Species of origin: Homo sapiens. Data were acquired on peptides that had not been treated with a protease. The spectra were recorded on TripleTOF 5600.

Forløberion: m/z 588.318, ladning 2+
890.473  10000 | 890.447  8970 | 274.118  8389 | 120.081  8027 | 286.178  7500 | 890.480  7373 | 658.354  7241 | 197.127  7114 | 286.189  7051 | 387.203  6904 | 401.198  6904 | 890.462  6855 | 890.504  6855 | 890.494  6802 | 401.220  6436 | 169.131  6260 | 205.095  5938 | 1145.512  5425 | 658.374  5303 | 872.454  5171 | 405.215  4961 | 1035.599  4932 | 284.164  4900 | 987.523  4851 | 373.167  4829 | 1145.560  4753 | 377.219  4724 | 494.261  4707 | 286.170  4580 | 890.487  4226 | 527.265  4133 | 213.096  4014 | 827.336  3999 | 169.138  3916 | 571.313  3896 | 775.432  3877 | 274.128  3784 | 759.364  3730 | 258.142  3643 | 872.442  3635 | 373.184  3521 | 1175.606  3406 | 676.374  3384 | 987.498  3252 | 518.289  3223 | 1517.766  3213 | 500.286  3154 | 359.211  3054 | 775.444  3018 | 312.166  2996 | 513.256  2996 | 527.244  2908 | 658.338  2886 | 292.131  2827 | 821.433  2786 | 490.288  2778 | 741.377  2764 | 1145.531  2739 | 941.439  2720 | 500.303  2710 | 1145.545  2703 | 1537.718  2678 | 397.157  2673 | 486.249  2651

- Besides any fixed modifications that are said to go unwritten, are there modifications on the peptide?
  Nope.

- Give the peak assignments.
  286.178 = y3+ +PVA | 401.198 = y4+ +D | 500.286 = y5+ +V | 571.313 = y6+ +A | 658.338 = y7+ +S | 205.095 = b2+ +FG | 292.131 = b3+ +S | 405.215 = b4+ +L | 518.289 = b5+ +I | 676.374 = b7+ +SA | 775.432 = b8+ +V | 890.462 = b9+ +D | 987.523 = b10+ +P | 274.118 = b3-H2O+ | 387.203 = b4-H2O+ | 658.354 = b7-H2O+ | 872.454 = b9-H2O+ | 377.219 = a4+ | 258.142 = int GSL | 373.167 = int SAVD | 120.081 = F immonium

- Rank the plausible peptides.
  1. FGSLISAVDPVA | 0.98

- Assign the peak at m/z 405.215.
  The identity of the m/z 405.215 peak is b4+: the first 4 residues (FGSL), charge 1+.

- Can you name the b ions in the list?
  b2, b3, b4, b5, b7, b8, b9 and b10.